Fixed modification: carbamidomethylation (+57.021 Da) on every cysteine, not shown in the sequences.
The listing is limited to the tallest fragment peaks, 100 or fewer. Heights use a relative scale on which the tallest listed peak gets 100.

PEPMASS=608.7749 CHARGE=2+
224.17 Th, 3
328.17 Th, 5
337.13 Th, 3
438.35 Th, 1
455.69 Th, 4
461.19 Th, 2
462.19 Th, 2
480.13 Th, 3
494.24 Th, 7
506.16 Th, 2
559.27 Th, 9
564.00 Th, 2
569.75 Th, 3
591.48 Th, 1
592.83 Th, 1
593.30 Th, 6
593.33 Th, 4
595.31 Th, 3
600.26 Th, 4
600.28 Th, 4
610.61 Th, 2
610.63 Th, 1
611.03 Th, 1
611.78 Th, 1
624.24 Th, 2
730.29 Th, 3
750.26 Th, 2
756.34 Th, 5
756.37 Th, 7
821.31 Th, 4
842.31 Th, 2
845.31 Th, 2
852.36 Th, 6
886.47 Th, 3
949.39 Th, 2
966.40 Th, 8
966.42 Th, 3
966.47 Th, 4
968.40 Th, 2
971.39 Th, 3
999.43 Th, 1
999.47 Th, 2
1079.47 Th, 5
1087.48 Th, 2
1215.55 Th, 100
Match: HINEVYY(ph)AK (confident, 98%)
Modified residues: phosphorylation on Y7; Chemical formula: C53H78N13O18P; Monoisotopic mass: 1215.5325 Da; Precursor error: +2.2 ppm; Intensity explained: 20%; Backbone bonds with an ion: 6 of 8; Precursor neutral mass: 1215.535 Da
Ion assignments:
y3 461.19
y4 624.24
y6 852.36
y7 966.40
y8 1079.47
b4 494.24
b5 593.30
b6 756.37
prec-NH3++ 600.26

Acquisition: The sample was sourced from Homo sapiens. Experimental condition: strain: HEK293T; material: cell lysate; extract: TiO2 phosphopeptide enrichment. The digesting enzyme was trypsin.